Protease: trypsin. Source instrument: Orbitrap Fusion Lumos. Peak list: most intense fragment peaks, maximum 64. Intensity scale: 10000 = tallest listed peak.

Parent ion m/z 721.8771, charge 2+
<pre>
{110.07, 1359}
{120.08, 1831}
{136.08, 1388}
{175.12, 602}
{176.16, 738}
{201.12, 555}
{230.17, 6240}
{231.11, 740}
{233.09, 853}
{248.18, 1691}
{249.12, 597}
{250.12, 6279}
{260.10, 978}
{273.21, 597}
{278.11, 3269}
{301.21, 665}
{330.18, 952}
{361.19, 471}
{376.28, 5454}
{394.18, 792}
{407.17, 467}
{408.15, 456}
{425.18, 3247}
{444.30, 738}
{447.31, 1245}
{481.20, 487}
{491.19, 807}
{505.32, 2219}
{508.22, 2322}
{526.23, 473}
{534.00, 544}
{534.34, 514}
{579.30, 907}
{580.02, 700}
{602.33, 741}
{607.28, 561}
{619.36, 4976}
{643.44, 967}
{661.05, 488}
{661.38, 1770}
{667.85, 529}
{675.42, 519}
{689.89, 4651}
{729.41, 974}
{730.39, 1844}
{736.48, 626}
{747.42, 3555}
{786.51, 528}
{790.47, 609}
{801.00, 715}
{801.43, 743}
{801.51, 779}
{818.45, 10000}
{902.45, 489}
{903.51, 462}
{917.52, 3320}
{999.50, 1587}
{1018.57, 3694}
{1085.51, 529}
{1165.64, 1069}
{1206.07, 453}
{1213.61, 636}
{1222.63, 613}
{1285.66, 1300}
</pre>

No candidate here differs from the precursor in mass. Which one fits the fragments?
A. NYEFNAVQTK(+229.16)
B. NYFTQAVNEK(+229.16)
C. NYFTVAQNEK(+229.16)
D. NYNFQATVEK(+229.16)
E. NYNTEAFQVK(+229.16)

Candidate C, NYFTVAQNEK(+229.16). The b and y ions that match come to 3 for A, 9 for B, 11 for C, 4 for D and 3 for E.

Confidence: 0.99
Peak labels:
mz,ion
120.08,imm. F
136.08,imm. Y
201.12,internal-TV
230.17,cleaved tag
231.11,internal-FT-18
249.12,internal-FT
250.12,a2
260.10,b2-18
278.11,b2
376.28,y1
407.17,b3-18
408.15,b3-17
425.18,b3
505.32,y2
508.22,b4-18
526.23,b4
602.33,y3-17
607.28,b5-18
619.36,y3
729.41,y4-18
730.39,y4-17
747.42,y4
801.43,y5-17
818.45,y5
917.52,y6
1018.57,y7
1165.64,y8